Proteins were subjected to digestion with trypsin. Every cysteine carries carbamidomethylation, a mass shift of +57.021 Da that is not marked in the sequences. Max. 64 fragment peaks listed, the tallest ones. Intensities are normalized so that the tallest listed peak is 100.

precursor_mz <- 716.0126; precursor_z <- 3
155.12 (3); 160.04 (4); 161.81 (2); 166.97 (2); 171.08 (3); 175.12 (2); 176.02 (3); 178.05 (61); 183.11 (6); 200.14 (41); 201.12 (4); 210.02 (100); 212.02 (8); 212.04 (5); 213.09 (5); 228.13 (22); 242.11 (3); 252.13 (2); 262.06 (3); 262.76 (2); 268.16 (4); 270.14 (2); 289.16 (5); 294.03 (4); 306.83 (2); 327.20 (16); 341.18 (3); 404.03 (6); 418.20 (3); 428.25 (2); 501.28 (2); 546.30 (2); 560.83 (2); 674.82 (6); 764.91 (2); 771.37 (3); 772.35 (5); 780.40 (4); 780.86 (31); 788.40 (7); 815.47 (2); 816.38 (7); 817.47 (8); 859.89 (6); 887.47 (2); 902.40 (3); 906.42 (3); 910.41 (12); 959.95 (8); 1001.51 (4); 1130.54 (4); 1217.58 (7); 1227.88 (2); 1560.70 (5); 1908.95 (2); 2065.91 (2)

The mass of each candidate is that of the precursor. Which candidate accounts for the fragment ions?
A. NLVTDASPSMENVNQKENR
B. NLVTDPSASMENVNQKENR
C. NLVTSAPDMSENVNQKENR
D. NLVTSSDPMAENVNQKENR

C fits best.

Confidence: near certain
Matched peaks:
175.12,y1
289.16,y2
418.20,y3
546.30,y4
788.40,y6
887.47,y7
1001.51,y8
1130.54,y9
1217.58,y10
674.82,y11^2+
1560.70,y13
780.86,y13^2+
816.38,y14^2+
859.89,y15^2+
910.41,y16^2+
959.95,y17^2+
228.13,b2
327.20,b3
428.25,b4
771.37,y6-17
772.35,y13-17^2+
200.14,a2
183.11,VT-18 internal
201.12,VT internal
213.09,PD internal